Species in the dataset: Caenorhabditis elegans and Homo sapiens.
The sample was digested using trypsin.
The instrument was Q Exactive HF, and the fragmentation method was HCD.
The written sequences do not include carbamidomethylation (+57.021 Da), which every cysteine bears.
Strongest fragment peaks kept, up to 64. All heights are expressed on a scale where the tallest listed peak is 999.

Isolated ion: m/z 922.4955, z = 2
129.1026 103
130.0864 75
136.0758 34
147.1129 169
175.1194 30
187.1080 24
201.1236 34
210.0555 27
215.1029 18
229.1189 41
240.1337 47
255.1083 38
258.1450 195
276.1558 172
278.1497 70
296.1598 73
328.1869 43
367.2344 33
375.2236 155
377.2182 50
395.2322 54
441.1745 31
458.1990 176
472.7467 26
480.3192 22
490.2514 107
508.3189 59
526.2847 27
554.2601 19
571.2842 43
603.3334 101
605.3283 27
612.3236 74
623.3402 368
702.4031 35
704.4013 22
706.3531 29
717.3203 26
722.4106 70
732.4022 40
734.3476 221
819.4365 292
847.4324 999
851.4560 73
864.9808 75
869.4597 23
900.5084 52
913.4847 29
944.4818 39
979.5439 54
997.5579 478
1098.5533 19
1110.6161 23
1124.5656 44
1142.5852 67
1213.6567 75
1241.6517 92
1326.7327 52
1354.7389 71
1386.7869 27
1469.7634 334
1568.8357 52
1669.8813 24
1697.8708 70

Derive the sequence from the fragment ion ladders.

Neutral mass 1842.976 Da (precursor m/z 922.4955, 2+).

y ladder as read from the C-terminus, with water plus a proton (19.018) as the base:
y1 147.1129: +128.0951 = K
y2 276.1558: +129.0429 = E
y3 375.2236: +99.0678 = V
y4 490.2514: +115.0278 = D
y5 603.3334: +113.0820 = L/I
y6 702.4031: +99.0697 = V
y8 900.5084: +198.1053 = possibly P + T (order not shown)
y9 997.5579: +97.0495 = P
y? 1386.7869: +389.2290 = a gap, left open
Difference between MH+ and the last y ion: 457.20 = a gap, left open

b ions in order from the N-terminus, measured from a proton (1.007):
b? 458.1990: +457.1917 = a gap, left open
b? 571.2842: +113.0852 = L/I
b? 734.3476: +163.0634 = Y
b? 847.4324: +113.0848 = L/I
b? 944.4818: +97.0494 = P
b? 1142.5852: +198.1034 = possibly P + T (order not shown)
b? 1241.6517: +99.0665 = V
b? 1354.7389: +113.0872 = L/I
b? 1469.7634: +115.0245 = D
b? 1568.8357: +99.0723 = V
b? 1697.8708: +129.0351 = E
From the end of the b ladder to the whole peptide (MH+, less water): 128.10 = K

Together the steps give {457.1917}LYLP{198.1034}VLDVEK, with each open stretch written as its mass. Each L may be isoleucine.

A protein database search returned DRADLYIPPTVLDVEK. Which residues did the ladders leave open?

457.1917 Da is DRAD, whose residues add up to 457.192.
198.1034 Da is PT, whose residues add up to 198.100.
The whole peptide comes to 1842.973 Da, against 1842.976 measured.

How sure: 0.99
Identified fragments: 129.1026 (y1-H2O), 130.0864 (y1-NH3), 136.0758 (imm(Y)), 147.1129 (y1), 187.1080 (internal DV-CO), 201.1236 (internal TV), 215.1029 (internal DV), 229.1189 (internal DL), 255.1083 (b2-NH3), 258.1450 (y2-H2O), 276.1558 (y2), 278.1497 (internal PPT-H2O), 296.1598 (internal PPT), 328.1869 (internal VLD), 375.2236 (y3), 395.2322 (internal PPTV), 441.1745 (b4-NH3), 458.1990 (b4), 472.7467 (b8++), 490.2514 (y4), 526.2847 (internal PTVLD), 554.2601 (b5-NH3), 571.2842 (b5), 603.3334 (y5), 612.3236 (b11-H2O++), 623.3402 (internal PPTVLD), 702.4031 (y6), 706.3531 (a6), 717.3203 (b6-NH3), 734.3476 (b6), 819.4365 (a7), 847.4324 (b7), 864.9808 (y15++), 900.5084 (y8), 913.4847 (p-H2O++), 944.4818 (b8), 979.5439 (y9-H2O), 997.5579 (y9), 1124.5656 (b10-H2O), 1142.5852 (b10), 1213.6567 (a11), 1241.6517 (b11), 1354.7389 (b12), 1386.7869 (y12), 1469.7634 (b13), 1568.8357 (b14), 1669.8813 (a15), 1697.8708 (b15)